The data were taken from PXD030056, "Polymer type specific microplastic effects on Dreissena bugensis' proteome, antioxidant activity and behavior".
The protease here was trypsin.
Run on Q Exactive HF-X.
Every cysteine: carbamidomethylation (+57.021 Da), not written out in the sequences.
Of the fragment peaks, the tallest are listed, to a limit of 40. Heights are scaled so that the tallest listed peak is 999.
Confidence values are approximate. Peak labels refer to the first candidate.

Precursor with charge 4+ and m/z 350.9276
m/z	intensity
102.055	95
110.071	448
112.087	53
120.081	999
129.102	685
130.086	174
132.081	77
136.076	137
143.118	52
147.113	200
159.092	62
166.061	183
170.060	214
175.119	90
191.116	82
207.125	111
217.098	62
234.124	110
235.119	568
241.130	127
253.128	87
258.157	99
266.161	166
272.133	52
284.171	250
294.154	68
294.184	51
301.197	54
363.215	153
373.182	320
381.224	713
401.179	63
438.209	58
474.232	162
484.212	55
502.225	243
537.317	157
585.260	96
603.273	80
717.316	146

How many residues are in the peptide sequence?
The peptide is 12 residues long.

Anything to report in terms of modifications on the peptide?
No reportable modification.

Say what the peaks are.
mz,ion
147.113,y1 +K
284.171,y2 +H
381.224,y3 +P
191.116,y3 2+
537.317,y5 +GV
258.157,b2 +TR
373.182,b3 +D
502.225,b4 +E
603.273,b5 +T
717.316,b6 +N
129.102,y1-H2O
130.086,y1-NH3
266.161,y2-H2O
363.215,y3-H2O
241.130,b2-NH3
484.212,b4-H2O
585.260,b5-H2O
474.232,a4
207.125,int(PH-CO)
235.119,int(PH)
272.133,int(RD)
401.179,int(RDE)
102.055,imm E
110.071,imm H
112.087,imm R-NH3
120.081,imm F

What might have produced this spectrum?
TRDETNFGVPHK, high

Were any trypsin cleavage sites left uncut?
Missed cleavage count: 1; located after R2.

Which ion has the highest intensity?
The ion imm F gives the peak at m/z 120.081; it corresponds to the immonium ion of phenylalanine.

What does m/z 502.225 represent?
The annotation at m/z 502.225 is b4, which stands for the first 4 residues (TRDE), charge 1+.

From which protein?
Small ribosomal subunit protein RACK1 (DPMN_025472, A0A9D4LPD0, Dreissena polymorpha), residues 42 to 53.